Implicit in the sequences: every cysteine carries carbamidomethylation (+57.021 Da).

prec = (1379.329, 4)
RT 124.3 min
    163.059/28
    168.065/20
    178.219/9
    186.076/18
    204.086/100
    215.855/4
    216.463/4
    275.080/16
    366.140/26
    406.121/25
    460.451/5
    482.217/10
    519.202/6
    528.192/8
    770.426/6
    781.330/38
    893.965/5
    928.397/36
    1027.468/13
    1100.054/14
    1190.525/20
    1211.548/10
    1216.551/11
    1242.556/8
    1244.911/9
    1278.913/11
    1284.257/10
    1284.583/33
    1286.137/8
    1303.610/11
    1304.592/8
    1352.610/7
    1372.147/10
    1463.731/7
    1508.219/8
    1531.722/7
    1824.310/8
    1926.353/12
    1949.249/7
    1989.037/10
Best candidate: CNMIN[Glycan:HexNAc2Hex9]GTDGDSFHPLITKDEVLYVFPSDFCR isolated at M+2
Match confidence: good
Molecular formula: C230H355N43O106S3 | Theoretical neutral mass: 5511.2872 Da | Bonds covered: 12 of 30 | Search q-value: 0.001 | Organism: Homo sapiens
Fragment assignments:
oxonium HexNAc-2H2O: 168.065
oxonium HexNAc-H2O: 186.076
oxonium HexNAc: 204.086
b2: 275.080
oxonium HexHexNAc: 366.140
b3: 406.121
y3: 482.217
b4: 519.202
oxonium Hex2HexNAc: 528.192
y6: 781.330
y7: 928.397
y8: 1027.468
y18^2+: 1100.054
y9: 1190.525
Y0^3+: 1216.551
Y1^3+: 1284.257
Y1^3+ iso1: 1284.583
y10: 1303.610
y26^2+: 1508.219
y12: 1531.722
Y0^2+: 1824.310

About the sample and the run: Species sampled: Homo sapiens. Recorded for this sample: material: retinal pigment epithelium, organelle-enriched fraction; clinical group: early AMD (Minnesota Grading System stage 2). Digestion protease: trypsin. The spectra were recorded on Orbitrap Fusion Lumos.